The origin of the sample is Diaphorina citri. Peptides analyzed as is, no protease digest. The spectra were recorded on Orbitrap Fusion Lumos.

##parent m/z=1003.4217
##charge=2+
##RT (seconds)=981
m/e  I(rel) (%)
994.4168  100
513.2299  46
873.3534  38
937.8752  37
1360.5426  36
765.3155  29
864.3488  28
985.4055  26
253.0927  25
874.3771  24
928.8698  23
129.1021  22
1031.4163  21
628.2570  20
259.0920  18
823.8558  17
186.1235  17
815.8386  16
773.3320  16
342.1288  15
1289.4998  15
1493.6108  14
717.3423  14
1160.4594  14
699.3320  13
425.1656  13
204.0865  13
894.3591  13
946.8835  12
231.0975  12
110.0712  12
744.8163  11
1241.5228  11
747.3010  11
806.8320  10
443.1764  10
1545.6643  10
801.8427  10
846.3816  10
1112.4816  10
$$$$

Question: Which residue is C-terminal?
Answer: Leucine or isoleucine (L/I).

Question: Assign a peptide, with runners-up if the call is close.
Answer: EETTGKAEEHEHDHDEL
Confidence in the match: 0.99

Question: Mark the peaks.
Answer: 994.4168 [prec-18(2+)], 513.2299 [y4], 873.3534 [b15(2+)], 937.8752 [b16(2+)], 1360.5426 [y11], 765.3155 [y6], 864.3488 [b15-18(2+)], 253.0927 [internal HD], 874.3771 [y15(2+)], 928.8698 [b16-18(2+)], 1031.4163 [y8], 628.2570 [y5], 259.0920 [b2], 823.8558 [y14(2+)], 186.1235 [internal GK], 815.8386 [b14(2+)], 773.3320 [y13(2+)], 342.1288 [b3-18], 1289.4998 [y10], 1493.6108 [b13], 717.3423 [b7], 1160.4594 [y9], 699.3320 [b7-18], 894.3591 [y7], 231.0975 [a2], 110.0712 [H immonium], 744.8163 [y12(2+)], 1241.5228 [b11], 806.8320 [b14-18(2+)], 443.1764 [b4-18], 1545.6643 [y13], 846.3816 [b8], 1112.4816 [b10]

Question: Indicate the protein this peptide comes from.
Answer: Calreticulin (LOC103507061, A0A3Q0IT49), residues 363 to 379.

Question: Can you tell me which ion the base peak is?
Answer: The ion prec-18(2+) accounts for m/z 994.4168: the whole peptide after loss of water.

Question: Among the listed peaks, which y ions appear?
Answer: y4, y5, y6, y7, y8, y9, y10, y11, y12, y13, y14 and y15.